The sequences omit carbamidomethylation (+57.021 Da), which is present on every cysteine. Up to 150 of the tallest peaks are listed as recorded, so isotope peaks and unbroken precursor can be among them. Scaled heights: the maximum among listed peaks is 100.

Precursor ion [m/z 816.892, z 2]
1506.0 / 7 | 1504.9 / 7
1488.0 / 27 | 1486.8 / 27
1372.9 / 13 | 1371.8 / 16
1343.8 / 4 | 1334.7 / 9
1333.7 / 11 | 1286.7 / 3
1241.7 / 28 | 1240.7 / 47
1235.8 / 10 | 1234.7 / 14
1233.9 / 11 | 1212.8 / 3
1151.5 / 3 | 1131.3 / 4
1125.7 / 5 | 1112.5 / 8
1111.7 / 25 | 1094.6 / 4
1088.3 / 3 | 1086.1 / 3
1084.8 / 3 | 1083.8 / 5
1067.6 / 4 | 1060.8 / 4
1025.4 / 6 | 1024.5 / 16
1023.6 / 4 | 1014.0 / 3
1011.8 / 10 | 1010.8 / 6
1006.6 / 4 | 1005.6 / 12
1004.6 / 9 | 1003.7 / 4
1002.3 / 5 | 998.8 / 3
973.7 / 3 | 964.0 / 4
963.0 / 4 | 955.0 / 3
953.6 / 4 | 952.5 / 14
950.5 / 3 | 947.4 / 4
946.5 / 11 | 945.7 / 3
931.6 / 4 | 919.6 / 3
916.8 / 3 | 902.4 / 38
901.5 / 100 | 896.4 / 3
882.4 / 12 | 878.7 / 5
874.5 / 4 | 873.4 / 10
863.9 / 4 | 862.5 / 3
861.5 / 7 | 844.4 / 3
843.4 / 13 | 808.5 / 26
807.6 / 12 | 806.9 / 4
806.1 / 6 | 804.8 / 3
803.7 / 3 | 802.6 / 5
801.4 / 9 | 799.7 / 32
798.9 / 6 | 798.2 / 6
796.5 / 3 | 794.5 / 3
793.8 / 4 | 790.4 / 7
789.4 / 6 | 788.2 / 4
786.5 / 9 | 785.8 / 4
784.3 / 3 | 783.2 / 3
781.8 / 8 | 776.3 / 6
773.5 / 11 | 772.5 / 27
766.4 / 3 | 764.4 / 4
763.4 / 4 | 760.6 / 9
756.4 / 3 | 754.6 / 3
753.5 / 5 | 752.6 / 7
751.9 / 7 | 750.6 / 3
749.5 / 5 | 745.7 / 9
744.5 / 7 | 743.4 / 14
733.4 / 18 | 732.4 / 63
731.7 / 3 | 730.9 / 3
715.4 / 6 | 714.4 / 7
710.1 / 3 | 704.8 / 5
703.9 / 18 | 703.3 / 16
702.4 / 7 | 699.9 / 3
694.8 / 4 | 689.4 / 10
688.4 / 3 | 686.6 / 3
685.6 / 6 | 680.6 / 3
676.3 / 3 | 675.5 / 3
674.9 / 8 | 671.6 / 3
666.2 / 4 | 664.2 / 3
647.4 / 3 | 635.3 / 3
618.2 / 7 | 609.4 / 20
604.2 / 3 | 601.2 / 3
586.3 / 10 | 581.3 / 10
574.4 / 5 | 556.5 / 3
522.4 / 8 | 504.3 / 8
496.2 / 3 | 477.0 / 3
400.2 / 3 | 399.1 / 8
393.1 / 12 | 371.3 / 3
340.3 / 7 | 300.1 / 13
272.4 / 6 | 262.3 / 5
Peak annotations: {"262.3": "y2", "522.4": "y4", "635.3": "y5", "732.4": "y6", "861.5": "y7", "1024.5": "y8", "1234.7": "y10", "1333.7": "y11", "745.7": "y12²⁺", "300.1": "b2", "496.2": "b4", "609.4": "b5", "772.5": "b6", "901.5": "b7", "1111.7": "b9", "1240.7": "b10", "1371.8": "b11", "1486.8": "b12", "843.4": "y7-H2O", "1094.6": "b9-NH3", "371.3": "a3", "581.3": "a5", "733.4": "y6 iso1", "773.5": "b6 iso1", "862.5": "y7 iso1", "902.4": "b7 iso1", "1025.4": "y8 iso1", "1112.5": "b9 iso1", "1235.8": "y10 iso1", "1241.7": "b10 iso1", "1334.7": "y11 iso1", "1372.9": "b11 iso1", "1488.0": "b12 iso1"}
Proposed peptide: [Ammonia-loss]-CRVPIYEPLEMDK (99%)
Elemental formula: C72H113N17O22S2
Calculated monoisotopic mass: 1631.7688 Da
Intensity explained: 47%

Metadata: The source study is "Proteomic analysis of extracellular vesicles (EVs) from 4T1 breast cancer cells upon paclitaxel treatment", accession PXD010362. The specimen is from Mus musculus. Instrument used: LTQ Orbitrap Elite. Fragments were measured at unit resolution, so match them within 0.5 m/z.